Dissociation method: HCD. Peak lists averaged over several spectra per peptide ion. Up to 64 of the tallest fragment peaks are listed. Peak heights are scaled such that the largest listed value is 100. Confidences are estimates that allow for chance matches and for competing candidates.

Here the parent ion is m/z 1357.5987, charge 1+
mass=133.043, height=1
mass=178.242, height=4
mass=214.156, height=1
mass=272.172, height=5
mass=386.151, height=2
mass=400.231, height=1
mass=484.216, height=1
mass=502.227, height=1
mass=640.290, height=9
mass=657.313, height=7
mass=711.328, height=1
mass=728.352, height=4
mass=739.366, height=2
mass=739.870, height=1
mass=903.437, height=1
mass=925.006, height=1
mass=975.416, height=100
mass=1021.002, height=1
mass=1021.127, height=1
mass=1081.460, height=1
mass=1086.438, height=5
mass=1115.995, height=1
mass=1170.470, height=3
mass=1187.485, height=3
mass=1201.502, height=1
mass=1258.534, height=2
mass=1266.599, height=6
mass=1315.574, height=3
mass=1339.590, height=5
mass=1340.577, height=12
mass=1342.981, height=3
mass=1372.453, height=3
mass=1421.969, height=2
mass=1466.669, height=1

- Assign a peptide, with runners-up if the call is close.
  VAPDSC[+57.0215]APC[+57.0215]QPR
Probability correct: 0.99
Competing matches: -

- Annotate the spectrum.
  133.04 imm C(cam), 272.17 y2, 386.15 PC[+57.0215]Q internal, 400.23 y3, 657.31 y5, 711.33 y6-NH3, 728.35 y6, 975.42 y8, 1086.44 b10, 1170.47 y10-NH3, 1187.49 y10, 1258.53 y11, 1339.59 p-H2O, 1340.58 p-NH3